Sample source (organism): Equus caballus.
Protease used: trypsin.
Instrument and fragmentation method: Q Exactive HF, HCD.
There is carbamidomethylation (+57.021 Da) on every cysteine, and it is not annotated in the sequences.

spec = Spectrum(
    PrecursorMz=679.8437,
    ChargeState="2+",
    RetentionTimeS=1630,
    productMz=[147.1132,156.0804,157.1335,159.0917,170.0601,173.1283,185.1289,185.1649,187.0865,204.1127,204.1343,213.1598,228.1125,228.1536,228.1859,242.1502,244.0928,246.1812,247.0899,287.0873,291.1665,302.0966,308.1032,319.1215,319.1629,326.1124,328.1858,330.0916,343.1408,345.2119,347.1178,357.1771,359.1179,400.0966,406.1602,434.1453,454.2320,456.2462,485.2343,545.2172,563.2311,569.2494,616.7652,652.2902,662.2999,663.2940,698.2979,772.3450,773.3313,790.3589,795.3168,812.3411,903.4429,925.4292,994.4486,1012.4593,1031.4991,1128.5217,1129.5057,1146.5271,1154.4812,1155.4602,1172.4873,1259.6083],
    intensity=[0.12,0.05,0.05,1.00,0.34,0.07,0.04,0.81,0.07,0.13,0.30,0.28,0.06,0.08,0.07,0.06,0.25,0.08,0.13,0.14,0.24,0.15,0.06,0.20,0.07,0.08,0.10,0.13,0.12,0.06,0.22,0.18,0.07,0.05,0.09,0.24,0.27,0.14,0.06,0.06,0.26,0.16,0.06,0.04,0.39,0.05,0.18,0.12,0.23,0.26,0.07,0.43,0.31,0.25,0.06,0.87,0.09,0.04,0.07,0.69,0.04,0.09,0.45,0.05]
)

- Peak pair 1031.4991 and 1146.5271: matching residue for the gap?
  The observed gap, 115.0280, agrees with the residue mass of aspartate (D), 115.0269.

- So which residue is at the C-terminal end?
  The residue is lysine (K).

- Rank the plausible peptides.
  1) VIDQLQVEDDGK - very strong

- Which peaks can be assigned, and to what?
  y1 147.1132; y2 204.1343; y3 319.1629; y5 563.2311; y6 662.2999; y7 790.3589; y8 903.4429; y9 1031.4991; y10 1146.5271; y11 1259.6083; b2 213.1598; b3 328.1858; b4 456.2462; y5-H2O 545.2172; y7-H2O 772.3450; y7-NH3 773.3313; y10-H2O 1128.5217; y10-NH3 1129.5057; a2 185.1649; internal IDQ 357.1771; internal DQLQ 485.2343